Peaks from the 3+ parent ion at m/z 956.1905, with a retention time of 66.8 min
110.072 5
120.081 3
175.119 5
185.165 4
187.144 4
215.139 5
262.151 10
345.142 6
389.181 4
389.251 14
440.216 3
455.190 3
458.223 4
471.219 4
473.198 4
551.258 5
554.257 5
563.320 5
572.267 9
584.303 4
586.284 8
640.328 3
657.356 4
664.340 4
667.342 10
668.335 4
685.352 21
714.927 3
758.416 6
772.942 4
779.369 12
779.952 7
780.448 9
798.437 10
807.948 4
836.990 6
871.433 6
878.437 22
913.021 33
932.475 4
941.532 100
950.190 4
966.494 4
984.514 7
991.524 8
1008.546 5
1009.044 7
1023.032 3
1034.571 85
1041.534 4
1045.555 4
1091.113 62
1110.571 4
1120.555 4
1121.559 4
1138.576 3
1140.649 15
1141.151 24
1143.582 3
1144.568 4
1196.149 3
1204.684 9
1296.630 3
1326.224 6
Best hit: ITGGEQVLWGPITQIFPTVRPADLTR with an M+1 precursor
Match probability: 90%
Modifications: none
Monoisotopic mass: 2864.5549 Da
Backbone bonds with an ion: 11 of 25
Precursor neutral mass: 2865.550 Da (M+1 peak)
Order taken from the database: I1-T2, G3-E5, P11-I12, T13-F16, P17-D23, L24-T25
Peaks accounted for: 120.081 (immonium F), 175.119 (y1), 187.144 (a2), 215.139 (b2), 345.142 (int. TGGE), 389.251 (y3), 440.216 (b5-H2O), 458.223 (b5), 563.320 (y10^2), 586.284 (b6), 657.356 (a7), 667.342 (b7-H2O), 685.352 (b7), 798.437 (b8), 807.948 (y14^2), 913.021 (y16^2), 941.532 (y17^2), 950.190 (precursor-NH3^3), 984.514 (b9), 1034.571 (y18^2), 1041.534 (b10), 1091.113 (y19^2), 1121.559 (b11-NH3), 1140.649 (y20^2), 1141.151 (y20^2 M+1), 1204.684 (y21^2), 1326.224 (y24^2)

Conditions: Sample organism: Homo sapiens. The sample: strain: U2OS; material: cells; method: Q Exactive HF; fraction: F6. The digesting enzyme was trypsin. Fragmentation: HCD.